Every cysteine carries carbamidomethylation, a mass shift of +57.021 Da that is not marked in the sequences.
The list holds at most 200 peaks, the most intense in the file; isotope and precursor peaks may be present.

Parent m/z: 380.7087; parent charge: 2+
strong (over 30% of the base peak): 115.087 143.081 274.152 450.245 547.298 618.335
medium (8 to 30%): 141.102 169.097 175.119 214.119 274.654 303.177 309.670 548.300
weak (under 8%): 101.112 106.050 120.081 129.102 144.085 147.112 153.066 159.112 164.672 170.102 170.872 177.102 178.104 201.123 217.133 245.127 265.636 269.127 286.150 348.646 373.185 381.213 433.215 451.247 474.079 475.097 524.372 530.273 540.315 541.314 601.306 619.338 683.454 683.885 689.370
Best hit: AAAPFQR
Posterior probability: 0.99
Not ruled out: none
Chemical formula: C34H53N11O9
Calculated monoisotopic mass: 759.4028 Da
Precursor error: +0.1 ppm
Intensity explained: 92%
Cleavages seen: 6 of 6
Measured neutral mass: 759.403 Da
Ions assigned:
ion	m/z
a2	115.09
imm(F)	120.08
int(AP-CO)	141.10
b2	143.08
b2 iso1	144.09
int(AP)	169.10
int(AP) iso1	170.10
y1	175.12
b3	214.12
int(PF-CO)	217.13
int(PF)	245.13
y4-NH3++	265.64
y4++	274.15
y4++ iso1	274.65
y2-NH3	286.15
y2	303.18
y5++	309.67
int(PFQ)	373.19
y3-NH3	433.22
y3	450.25
y3 iso1	451.25
y4-NH3	530.27
y4	547.30
y4 iso1	548.30
y5-NH3	601.31
y5	618.34
y5 iso1	619.34
y6	689.37

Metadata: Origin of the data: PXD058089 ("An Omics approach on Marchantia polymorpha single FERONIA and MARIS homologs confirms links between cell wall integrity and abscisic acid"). Origin (species): Marchantia polymorpha. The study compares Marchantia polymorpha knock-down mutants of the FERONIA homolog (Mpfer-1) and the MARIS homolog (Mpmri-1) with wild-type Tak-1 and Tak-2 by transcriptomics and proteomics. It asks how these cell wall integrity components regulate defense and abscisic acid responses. Sample details: run type: fraction series; material: thallus with rhizoids; pooled conditions: Tak-1, Tak-2, Mpfer-1, Mpmri-1; extract: strong cation exchange fractionation; fraction: SCX fraction 7. Enzymatic digestion was performed using trypsin. Fragmentation by HCD; spectra measured on Q Exactive Plus.